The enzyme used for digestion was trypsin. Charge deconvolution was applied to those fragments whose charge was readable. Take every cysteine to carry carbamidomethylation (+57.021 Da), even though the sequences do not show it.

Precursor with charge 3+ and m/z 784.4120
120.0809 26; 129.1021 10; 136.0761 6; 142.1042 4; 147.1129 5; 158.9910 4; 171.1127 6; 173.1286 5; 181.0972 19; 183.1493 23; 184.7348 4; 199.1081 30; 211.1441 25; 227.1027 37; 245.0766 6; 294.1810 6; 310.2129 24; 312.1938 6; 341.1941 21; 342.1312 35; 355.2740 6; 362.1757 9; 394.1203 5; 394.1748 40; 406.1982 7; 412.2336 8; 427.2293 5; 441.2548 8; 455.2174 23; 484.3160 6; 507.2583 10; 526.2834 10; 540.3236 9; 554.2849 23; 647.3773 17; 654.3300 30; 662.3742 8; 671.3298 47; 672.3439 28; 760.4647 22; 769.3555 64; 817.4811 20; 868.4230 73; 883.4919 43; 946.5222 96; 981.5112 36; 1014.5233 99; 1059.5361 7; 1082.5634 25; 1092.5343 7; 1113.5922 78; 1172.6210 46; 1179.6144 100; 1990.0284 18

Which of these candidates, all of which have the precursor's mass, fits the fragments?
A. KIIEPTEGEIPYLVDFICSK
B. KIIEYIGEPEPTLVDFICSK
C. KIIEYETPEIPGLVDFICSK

Choose B, KIIEYIGEPEPTLVDFICSK.

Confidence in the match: confident
Assignments: 120.0809 F immonium, 129.1021 y1-H2O+, 136.0761 Y immonium, 147.1129 y1+, 171.1127 internal IG, 181.0972 internal PT-H2O, 199.1081 internal PT, 227.1027 internal EP, 294.1810 internal PTL-H2O, 312.1938 internal PTL, 355.2740 b3+, 394.1748 y3+, 406.1982 internal IEY, 484.3160 b4+, 507.2583 y4+, 647.3773 b5+, 654.3300 y5+, 760.4647 b6+, 769.3555 y6+, 817.4811 b7+, 868.4230 y7+, 946.5222 b8+, 981.5112 y8+, 1059.5361 b18++, 1082.5634 y9+, 1172.6210 b10+, 1179.6144 y10+